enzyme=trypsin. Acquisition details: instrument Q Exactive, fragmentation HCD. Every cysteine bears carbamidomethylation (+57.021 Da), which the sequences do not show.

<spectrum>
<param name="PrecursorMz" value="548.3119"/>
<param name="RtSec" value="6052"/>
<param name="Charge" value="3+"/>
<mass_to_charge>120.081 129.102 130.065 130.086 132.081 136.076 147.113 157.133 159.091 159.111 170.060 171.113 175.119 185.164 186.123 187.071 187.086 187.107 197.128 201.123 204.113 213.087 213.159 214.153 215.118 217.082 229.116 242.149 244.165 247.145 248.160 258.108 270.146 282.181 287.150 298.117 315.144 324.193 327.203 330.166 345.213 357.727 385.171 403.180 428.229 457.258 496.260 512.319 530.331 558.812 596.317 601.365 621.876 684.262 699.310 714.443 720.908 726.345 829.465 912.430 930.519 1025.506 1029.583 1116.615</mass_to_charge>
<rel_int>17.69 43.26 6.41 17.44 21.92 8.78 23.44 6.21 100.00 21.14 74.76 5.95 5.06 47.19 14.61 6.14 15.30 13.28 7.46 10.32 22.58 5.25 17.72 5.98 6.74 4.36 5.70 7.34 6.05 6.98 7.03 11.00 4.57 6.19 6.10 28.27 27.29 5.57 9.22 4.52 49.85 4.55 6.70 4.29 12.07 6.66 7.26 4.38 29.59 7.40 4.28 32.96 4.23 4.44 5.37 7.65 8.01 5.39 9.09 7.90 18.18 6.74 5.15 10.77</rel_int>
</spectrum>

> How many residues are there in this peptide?
Length: 15 residues.

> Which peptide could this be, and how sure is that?
- WQLVSVTDLAGKPTK, probability 0.99

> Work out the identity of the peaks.
  147.11 y1 +K
  248.16 y2 +T
  345.21 y3 +P
  530.33 y5 +GK
  601.37 y6 +A
  714.44 y7 +L
  357.73 y7^2+
  829.47 y8 +D
  930.52 y9 +T
  1029.58 y10 +V
  1116.62 y11 +S
  558.81 y11^2+
  315.14 b2 +WQ
  428.23 b3 +L
  129.10 y1-18
  130.09 y1-17
  327.20 y3-18
  512.32 y5-18
  457.26 y9-17^2+
  298.12 b2-17
  596.32 b5-18
  912.43 b8-17
  287.15 a2
  159.11 internal VS-28
  185.16 internal LV-28
  186.12 internal GK
  187.11 internal VS
  201.12 internal VT
  213.16 internal LV
  214.15 internal QL-28
  217.08 internal TD
  229.12 internal DL
  242.15 internal QL
  330.17 internal TDL
  403.18 internal SVTD
  159.09 immonium W

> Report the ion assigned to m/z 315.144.
Ion: b2. m/z: 315.144. Corresponds to the first 2 residues (WQ), charge 1+.

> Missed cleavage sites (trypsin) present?
None present.